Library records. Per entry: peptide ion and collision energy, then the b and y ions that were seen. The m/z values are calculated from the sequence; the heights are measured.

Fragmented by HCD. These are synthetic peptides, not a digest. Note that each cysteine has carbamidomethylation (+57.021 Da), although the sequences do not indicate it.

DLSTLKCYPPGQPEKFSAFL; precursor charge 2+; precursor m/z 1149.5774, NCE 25
530.282 20 b5
818.408 40 b7
931.461 40 b16++
938.498 60 y8
981.471 100 b8
1010.496 40 b18++
1084.030 40 b19++
1092.064 40 y19++
1317.684 60 y12
1360.657 20 b12

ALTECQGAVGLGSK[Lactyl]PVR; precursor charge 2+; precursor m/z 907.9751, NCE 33
175.119 19 y1
185.128 12 b2
286.176 10 b3
371.240 32 y3
415.219 4 b4
528.314 7 y10++
571.356 6 y4
658.388 8 y5
715.410 38 y6
828.494 11 y7
885.515 100 y8
984.584 48 y9
1055.621 22 y10
1112.642 66 y11
1240.701 31 y12

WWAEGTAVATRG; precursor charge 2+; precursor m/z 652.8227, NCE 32
333.188 2 y3
373.166 16 b2
404.225 12 y4
444.203 5 b3
503.294 9 y5
574.331 13 y6
675.378 8 y7
732.400 32 y8
861.442 32 y9
932.480 100 y10
1118.559 12 y11

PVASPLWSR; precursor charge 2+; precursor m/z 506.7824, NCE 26
197.128 33 b2
262.151 1 y2
268.166 14 b3
329.687 2 y5++
355.198 11 b4
448.230 2 y3
561.314 1 y4
658.367 31 y5
745.399 22 y6
816.436 100 y7
915.505 16 y8

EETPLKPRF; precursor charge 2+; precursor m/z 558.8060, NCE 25
259.092 23 b2
360.140 15 b3
379.240 62 y6++
419.240 31 y3
429.763 100 y7++
476.267 15 b8++
494.285 15 y8++
547.335 15 y4
757.472 85 y6
858.520 15 y7

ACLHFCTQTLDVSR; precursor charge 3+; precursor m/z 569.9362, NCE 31
175.119 14 y1
232.075 20 b2
262.151 14 y2
295.169 2 y5++
345.693 1 y6++
361.219 50 y3
395.162 3 b6++
445.686 5 b7++
476.246 100 y4
540.261 7 y9++
560.239 6 b9++
589.330 68 y5
629.286 19 b5
682.325 2 y11++
690.378 90 y6
738.867 5 y12++
789.317 21 b6
818.437 12 y7
818.882 2 y13++
890.365 15 b7
919.484 3 y8
1018.423 9 b8
1079.515 5 y9
1119.471 2 b9
1226.583 2 y10